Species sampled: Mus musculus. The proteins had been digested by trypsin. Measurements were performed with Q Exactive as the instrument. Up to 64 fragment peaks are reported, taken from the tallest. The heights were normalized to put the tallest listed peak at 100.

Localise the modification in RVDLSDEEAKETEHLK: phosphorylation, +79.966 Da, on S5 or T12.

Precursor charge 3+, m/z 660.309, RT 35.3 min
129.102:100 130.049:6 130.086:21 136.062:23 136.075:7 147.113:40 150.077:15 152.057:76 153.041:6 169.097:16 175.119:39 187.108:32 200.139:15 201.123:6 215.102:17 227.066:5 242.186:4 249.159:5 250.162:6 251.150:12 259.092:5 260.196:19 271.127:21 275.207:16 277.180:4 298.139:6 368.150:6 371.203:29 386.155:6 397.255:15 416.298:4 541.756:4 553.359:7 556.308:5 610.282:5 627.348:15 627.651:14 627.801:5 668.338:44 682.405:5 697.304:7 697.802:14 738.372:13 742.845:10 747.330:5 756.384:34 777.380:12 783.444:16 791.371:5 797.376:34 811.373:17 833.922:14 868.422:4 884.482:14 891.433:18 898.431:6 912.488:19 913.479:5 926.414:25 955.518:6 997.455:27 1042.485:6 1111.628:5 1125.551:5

Supporting ion data: y5 at 627.348, y6 at 756.384 and y7 at 884.482. Fit: S5, not T12. Localized to S5: RVDLS[Phospho]DEEAKETEHLK.

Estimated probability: 99%
Explained peaks: 147.113 -> y1, 260.196 -> y2, 397.255 -> y3, 627.348 -> y5, 756.384 -> y6, 884.482 -> y7, 955.518 -> y8, 371.203 -> b3, 129.102 -> y1-H2O, 130.086 -> y1-NH3, 242.186 -> y2-H2O, 738.372 -> y6-H2O, 668.338 -> b6-H3PO4, 797.376 -> b7-H3PO4, 926.414 -> b8-H3PO4, 997.455 -> b9-H3PO4, 1125.551 -> b10-H3PO4, 627.801 -> b11-H3PO4 2+, 742.845 -> b13-H3PO4 2+, 811.373 -> b14-H3PO4 2+, 627.651 -> p-H3PO4 3+